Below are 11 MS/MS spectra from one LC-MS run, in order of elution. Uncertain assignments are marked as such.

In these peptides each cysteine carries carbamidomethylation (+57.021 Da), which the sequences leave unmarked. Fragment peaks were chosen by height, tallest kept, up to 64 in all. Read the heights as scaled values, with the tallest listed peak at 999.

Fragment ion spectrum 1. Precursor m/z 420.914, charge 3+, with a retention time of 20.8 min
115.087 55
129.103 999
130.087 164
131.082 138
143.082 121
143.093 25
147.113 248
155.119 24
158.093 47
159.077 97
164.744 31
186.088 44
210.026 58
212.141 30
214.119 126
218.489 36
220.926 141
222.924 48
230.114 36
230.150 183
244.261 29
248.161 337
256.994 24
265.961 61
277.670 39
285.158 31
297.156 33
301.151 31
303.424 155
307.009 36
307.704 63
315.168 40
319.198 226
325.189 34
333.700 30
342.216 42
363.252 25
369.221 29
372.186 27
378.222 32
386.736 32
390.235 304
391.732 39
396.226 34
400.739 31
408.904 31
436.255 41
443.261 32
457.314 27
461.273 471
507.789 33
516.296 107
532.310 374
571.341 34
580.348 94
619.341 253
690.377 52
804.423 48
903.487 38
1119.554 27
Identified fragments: 129.10 is y1-H2O, 461.27 is y5, 532.31 is y6, 248.16 is y2, 390.24 is y4, 619.34 is y7, 147.11 is y1, 319.20 is y3, 230.15 is b2, 130.09 is y1-NH3, 131.08 is internal AS-CO, 214.12 is internal VN, 143.08 is internal AA, 516.30 is y11++, 159.08 is internal AS, 580.35 is y12++, 115.09 is internal AA-CO, 690.38 is y8, 804.42 is y9, 158.09 is internal NA-CO, 186.09 is internal NA, 342.22 is internal KVN, 436.26 is b9++, 315.17 is internal AAAT, 277.67 is b5-NH3++, 391.73 is b8-H2O++, 903.49 is y10, 230.11 is internal ASA, 571.34 is y12-H2O++, 507.79 is y11-NH3++, 443.26 is y5-H2O, 301.15 is internal ASAA, 285.16 is internal VNA, 400.74 is b8++, 212.14 is b2-H2O, 457.31 is b4, 372.19 is internal VNAS
Peptide call: TKKVNASAAAATK - 0.99
Residues whose order the peaks leave open: none

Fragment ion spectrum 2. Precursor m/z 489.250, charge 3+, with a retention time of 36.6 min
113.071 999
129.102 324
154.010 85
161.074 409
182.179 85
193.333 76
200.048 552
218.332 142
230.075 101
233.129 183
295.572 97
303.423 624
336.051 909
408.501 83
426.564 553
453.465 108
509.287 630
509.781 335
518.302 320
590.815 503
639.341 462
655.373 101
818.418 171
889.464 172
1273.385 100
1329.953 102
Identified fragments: 509.29 is y9++, 426.56 is y11+++, 590.82 is y10++, 639.34 is y11++, 161.07 is a2, 518.30 is y5, 889.46 is y8, 818.42 is y7, 655.37 is y6
Peptide call: GMPYKAYHGKTGR - 0.99
Protein match: Large ribosomal subunit protein eL21 (Dvir\GJ15013, B4LQQ0)
Residues: 51-63
Residues whose order the peaks leave open: G1-M2, G9-R13

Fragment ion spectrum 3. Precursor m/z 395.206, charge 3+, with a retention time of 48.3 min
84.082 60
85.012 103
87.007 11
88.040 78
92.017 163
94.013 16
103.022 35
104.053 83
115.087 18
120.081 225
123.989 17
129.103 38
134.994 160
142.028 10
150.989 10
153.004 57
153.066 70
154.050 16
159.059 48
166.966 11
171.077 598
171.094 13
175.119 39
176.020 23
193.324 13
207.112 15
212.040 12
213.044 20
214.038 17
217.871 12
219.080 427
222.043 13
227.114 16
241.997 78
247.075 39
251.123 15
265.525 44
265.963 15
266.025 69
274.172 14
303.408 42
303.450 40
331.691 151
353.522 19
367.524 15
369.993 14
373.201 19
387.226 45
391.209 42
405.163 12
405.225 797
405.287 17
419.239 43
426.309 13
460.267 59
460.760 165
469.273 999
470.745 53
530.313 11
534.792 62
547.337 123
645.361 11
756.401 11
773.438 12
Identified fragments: 469.27 is y7++, 219.08 is a2, 120.08 is imm(F), 460.76 is y7-NH3++, 547.34 is y4, 104.05 is imm(M), 88.04 is a1, 534.79 is y8++, 84.08 is imm(K-NH3), 460.27 is y7-H2O++, 387.23 is y6-NH3++, 391.21 is internal FSR, 247.08 is b2, 129.10 is y1-H2O, 373.20 is internal FSR-H2O, 274.17 is y4++, 773.44 is y6-NH3, 530.31 is y4-NH3
Peptide call: DMFSRPFRK - 0.80

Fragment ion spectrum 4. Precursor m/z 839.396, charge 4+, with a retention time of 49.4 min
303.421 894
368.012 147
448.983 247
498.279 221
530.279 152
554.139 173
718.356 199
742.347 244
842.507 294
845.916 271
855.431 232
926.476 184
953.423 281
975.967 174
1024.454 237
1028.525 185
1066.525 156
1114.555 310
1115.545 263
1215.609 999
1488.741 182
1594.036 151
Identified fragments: 1215.61 is y11, 1114.56 is y10, 845.92 is y16++, 742.35 is y6, 855.43 is y7, 498.28 is y4, 926.48 is y8, 1488.74 is y14
Peptide call: SKGSTNANSAAGSGAGSTSATTSSVTSTALDEHVSR - 0.60

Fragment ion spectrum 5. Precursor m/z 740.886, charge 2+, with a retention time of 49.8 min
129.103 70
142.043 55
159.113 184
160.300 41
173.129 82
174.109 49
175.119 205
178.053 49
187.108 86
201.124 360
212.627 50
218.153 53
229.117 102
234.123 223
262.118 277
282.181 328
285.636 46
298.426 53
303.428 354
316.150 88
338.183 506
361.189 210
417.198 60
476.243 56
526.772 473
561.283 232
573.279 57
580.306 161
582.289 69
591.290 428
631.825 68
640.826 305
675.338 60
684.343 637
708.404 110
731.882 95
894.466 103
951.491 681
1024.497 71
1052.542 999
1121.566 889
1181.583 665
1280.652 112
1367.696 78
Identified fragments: 1052.54 is y9, 951.49 is y8, 1181.58 is y10, 684.34 is y12++, 338.18 is y2, 526.77 is y9++, 591.29 is y10++, 201.12 is b2, 282.18 is b3-H2O, 640.83 is y11++, 175.12 is y1, 159.11 is internal SV-CO, 580.31 is y4, 1280.65 is y11, 708.40 is y5, 894.47 is y7, 229.12 is internal VE, 731.88 is precursor-H2O++, 316.15 is internal SVE, 187.11 is internal SV, 173.13 is a2, 1367.70 is y12, 582.29 is y10-H2O++, 631.83 is y11-H2O++, 417.20 is internal SVET, 675.34 is y12-H2O++, 476.24 is y8++
Peptide call: ISVETGGEKIEYR - 0.99
Protein match: rRNA 2'-O-methyltransferase fibrillarin (Dvir\GJ21690, B4LL69)
Residues: 139-151
Residues whose order the peaks leave open: G7-E8, I10-E11

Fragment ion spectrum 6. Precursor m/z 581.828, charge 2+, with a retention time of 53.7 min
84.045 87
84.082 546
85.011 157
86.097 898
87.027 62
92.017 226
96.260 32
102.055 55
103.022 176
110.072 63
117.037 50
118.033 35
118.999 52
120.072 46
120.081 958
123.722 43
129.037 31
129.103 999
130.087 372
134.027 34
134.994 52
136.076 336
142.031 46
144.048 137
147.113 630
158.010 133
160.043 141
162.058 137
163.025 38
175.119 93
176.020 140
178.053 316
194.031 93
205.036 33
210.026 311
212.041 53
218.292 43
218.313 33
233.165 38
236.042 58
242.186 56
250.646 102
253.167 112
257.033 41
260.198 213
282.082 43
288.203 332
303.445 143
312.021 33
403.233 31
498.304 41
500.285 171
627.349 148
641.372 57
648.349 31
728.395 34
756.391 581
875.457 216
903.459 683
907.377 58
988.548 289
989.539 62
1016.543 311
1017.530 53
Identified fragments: 129.10 is y1-H2O, 120.08 is imm(F), 86.10 is imm(L/I), 903.46 is b7, 147.11 is y1, 756.39 is b6, 84.08 is imm(K-NH3), 130.09 is y1-NH3, 1016.54 is b8, 988.55 is a8, 875.46 is y7-H2O, 260.20 is y2, 627.35 is b5, 253.17 is b2-NH3, 84.05 is imm(E-H2O), 242.19 is y2-H2O, 102.06 is imm(E), 498.30 is b4, 728.40 is a6
Peptide call: LRVEEEFLK - 0.98
Protein match: PAT complex subunit CCDC47 (Dvir\GJ21036, B4LRU5)
Residues: 408-416
Residues whose order the peaks leave open: L1-E4

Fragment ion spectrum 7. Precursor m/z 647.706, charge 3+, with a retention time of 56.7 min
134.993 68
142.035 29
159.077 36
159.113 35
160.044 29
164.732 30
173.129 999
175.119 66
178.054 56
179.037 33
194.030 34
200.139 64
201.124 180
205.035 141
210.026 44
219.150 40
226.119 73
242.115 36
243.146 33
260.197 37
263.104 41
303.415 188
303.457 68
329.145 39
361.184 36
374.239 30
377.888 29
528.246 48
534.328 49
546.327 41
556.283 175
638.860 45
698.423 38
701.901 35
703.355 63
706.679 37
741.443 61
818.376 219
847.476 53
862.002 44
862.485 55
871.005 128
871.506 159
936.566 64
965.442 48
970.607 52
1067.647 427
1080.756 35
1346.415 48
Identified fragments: 173.13 is a2, 1067.65 is y10, 201.12 is b2, 871.51 is y18++ M+1, 871.01 is y18++, 200.14 is internal AK, 741.44 is y15++, 862.49 is y18-NH3++, 970.61 is y9, 534.33 is y10++, 862.00 is y18-H2O++, 546.33 is y5, 260.20 is y2, 159.08 is internal TG, 243.15 is internal NK, 374.24 is y3
Peptide call: SITGTSGAAKPPLTLTANKL - 0.90
Protein match: AAA+ ATPase domain-containing protein (Dvir\GJ23507, B4LWT4)
Residues: 584-603
Residues whose order the peaks leave open: S1-I2, T3-T5, S6-K10, P12-L15, T16-A17, K19-L20

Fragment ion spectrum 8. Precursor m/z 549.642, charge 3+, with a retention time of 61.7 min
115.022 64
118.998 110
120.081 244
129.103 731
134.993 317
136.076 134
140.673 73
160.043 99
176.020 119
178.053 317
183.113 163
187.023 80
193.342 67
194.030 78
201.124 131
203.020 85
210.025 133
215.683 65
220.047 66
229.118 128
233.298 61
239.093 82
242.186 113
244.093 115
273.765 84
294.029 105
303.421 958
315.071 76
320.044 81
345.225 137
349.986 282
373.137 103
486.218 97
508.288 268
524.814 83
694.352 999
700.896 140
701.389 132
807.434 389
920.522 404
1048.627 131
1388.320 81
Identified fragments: 694.35 is y6, 920.52 is y8, 807.43 is y7, 508.29 is y4, 700.90 is y12-H2O++, 345.23 is y3, 136.08 is imm(Y), 701.39 is y12-NH3++, 201.12 is a2, 1048.63 is y9, 229.12 is b2, 373.14 is internal DQE, 486.22 is b4, 524.81 is y9++
Peptide call: LDQELKIIGEYGLR - 0.99
Protein match: Small ribosomal subunit protein uS4 (Dvir\GJ13353, B4LI64)
Residues: 26-39
Residues whose order the peaks leave open: L1-D2, Q3-E4, G9-E10, G12-R14

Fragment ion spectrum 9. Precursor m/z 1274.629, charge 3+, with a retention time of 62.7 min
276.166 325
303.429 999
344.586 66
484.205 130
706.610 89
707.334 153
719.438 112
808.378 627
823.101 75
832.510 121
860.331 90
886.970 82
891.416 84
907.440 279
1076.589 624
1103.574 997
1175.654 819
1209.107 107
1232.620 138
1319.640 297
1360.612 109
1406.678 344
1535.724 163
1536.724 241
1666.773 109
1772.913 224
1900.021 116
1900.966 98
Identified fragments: 1103.57 is y10, 1175.65 is b10, 808.38 is y7, 1076.59 is b9, 1406.68 is y13, 276.17 is y2, 1319.64 is y12, 907.44 is y8, 1536.72 is y14 M+1, 1535.72 is y14, 707.33 is y6, 1232.62 is y11, 484.21 is internal PEEQ, 832.51 is b7, 1900.02 is b16, 719.44 is b6, 1666.77 is y15
Peptide call: RHAQLLLEDVPEEQLQQQMESSEPVVTSQTDTR - 0.90
Residues whose order the peaks leave open: R1-L6, E8-D9, P11-Q16, P24-V25, S28-D31, T32-R33

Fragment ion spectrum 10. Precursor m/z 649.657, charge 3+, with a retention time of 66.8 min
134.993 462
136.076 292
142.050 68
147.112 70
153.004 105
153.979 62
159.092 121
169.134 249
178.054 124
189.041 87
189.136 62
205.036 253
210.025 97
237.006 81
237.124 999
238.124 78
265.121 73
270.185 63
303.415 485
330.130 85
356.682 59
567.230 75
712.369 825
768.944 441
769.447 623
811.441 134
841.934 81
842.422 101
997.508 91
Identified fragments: 237.12 is a2, 712.37 is y6, 136.08 is imm(Y), 811.44 is y7, 159.09 is imm(W), 997.51 is y8, 330.13 is internal DDV, 841.93 is y14++, 265.12 is b2, 147.11 is y1, 356.68 is y6++
Peptide call: TYDDVLDKWVPTYGFK - 0.90
Protein match: Ribosome biogenesis regulatory protein (Dvir\GJ12069, B4LH49)
Residues: 128-143
Residues whose order the peaks leave open: T1-Y2, D3-K8, P11-F15

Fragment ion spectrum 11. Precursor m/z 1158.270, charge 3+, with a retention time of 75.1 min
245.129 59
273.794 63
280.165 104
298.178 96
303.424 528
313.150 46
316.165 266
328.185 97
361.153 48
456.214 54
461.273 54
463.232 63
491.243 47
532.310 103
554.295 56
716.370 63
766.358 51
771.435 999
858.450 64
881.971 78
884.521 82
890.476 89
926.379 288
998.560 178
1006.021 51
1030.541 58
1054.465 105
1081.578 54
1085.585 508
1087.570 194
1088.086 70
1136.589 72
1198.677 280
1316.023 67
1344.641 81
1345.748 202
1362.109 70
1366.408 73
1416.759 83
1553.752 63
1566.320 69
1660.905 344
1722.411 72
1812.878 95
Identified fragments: 771.44 is y9, 1085.59 is y12, 1660.91 is y17, 1198.68 is y13, 316.17 is b3-H2O, 1345.75 is y14, 998.56 is y11, 532.31 is y6, 1812.88 is b20, 1416.76 is y15, 884.52 is y10, 463.23 is internal PFAF, 1553.75 is b17, 245.13 is internal PF, 461.27 is y5
Peptide call: SVFSGFSGFGKPAAAAATGTPFAFLSNLPAAAATAAK - 0.90
Protein match: RanBD1 domain-containing protein (Dvir\GJ22132, B4LJM3)
Residues: 66-102
Residues whose order the peaks leave open: S1-A17, T18-T20, P21-F22, P29-A31, A33-K37

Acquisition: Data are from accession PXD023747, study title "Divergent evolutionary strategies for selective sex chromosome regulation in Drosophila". The sample derives from Drosophila virilis. Sample conditions: treatment: FLAG pull-down of MSL2vir-FLAG; extract: anti-FLAG affinity purification, on-bead tryptic digest. The peptides come from proteins digested with trypsin. Fragmentation by HCD; spectra measured on Q Exactive HF.